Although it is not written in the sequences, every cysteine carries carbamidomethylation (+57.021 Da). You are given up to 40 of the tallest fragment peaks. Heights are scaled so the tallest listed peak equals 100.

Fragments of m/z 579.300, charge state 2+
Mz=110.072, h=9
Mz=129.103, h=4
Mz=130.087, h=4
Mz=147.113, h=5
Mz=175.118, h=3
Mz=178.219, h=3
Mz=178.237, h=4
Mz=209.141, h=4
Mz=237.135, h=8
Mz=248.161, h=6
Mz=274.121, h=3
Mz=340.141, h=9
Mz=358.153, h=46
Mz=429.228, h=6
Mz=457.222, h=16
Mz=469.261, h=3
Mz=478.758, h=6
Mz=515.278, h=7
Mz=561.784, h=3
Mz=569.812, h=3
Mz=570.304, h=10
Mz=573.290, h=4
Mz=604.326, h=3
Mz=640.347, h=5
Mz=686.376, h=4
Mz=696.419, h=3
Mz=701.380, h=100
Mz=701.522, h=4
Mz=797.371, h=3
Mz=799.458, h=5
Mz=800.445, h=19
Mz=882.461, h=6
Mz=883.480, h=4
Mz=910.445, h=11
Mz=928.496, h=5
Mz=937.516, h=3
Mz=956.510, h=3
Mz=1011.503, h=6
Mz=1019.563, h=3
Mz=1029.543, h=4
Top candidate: GYHVPVAVCR (99%)
Calculated monoisotopic mass: 1156.5811 Da | Matched intensity: 67% | Order not shown by the fragments: G1-Y2, V6-C9
Peak annotations: 175.118 (y1), 604.326 (y5), 701.380 (y6), 800.445 (y7), 937.516 (y8), 469.261 (y8 2+), 358.153 (b3), 457.222 (b4), 340.141 (b3-H2O), 429.228 (a4), 570.304 (prec-H2O 2+), 209.141 (int(HV-CO)), 237.135 (int(HV)), 110.072 (Imm-H)

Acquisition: Proteins were cut into peptides with trypsin. Mass spectrometer Orbitrap Fusion Lumos, fragmentation HCD.